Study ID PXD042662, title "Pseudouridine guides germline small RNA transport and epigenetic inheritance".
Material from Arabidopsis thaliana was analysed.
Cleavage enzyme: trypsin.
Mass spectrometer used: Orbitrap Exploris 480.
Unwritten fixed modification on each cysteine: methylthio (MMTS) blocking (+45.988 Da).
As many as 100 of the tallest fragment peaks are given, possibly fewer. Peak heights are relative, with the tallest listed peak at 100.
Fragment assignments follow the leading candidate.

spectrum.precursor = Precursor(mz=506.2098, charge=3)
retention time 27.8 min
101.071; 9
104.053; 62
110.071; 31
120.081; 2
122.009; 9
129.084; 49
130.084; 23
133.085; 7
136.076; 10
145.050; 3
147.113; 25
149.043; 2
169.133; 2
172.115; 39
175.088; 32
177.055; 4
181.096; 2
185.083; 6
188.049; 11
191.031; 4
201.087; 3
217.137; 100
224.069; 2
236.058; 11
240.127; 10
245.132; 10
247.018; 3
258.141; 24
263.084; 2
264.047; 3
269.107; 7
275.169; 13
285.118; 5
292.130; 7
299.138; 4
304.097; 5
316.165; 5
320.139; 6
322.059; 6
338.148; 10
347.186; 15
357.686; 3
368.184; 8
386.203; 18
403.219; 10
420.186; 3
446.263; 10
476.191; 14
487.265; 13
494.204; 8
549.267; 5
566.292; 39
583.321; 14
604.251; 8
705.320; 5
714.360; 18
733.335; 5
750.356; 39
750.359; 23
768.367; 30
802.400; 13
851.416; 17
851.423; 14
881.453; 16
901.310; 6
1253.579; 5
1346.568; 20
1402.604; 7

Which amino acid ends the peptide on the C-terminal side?
The residue is lysine (K).

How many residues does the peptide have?
13 residues.

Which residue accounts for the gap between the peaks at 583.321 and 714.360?
The spacing of 131.039 matches methionine (M), whose residue mass is 131.040.

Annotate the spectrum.
y1 +K 147.113, y4 +VAE 446.263, y5 +H 583.321, y6 +M 714.360, y6²⁺ 357.686, y7 +H 851.416, y11 1253.579, b2 +NC 264.047, y1-NH3 130.084, y2-H2O 258.141, y5-NH3 566.292, b2-NH3 247.018, internal GDM 304.097, immonium M 104.053, immonium H 110.071

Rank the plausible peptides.
NCGDMVHMHVAEK (secure, 99%)

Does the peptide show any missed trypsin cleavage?
No, none.

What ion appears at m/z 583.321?
The peak at m/z 583.321 is the ion y5, which here means the last 5 residues (HVAEK), charge 1+.

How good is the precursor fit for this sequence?
By calculation the m/z is 506.2103, which means an error of -1.0 ppm.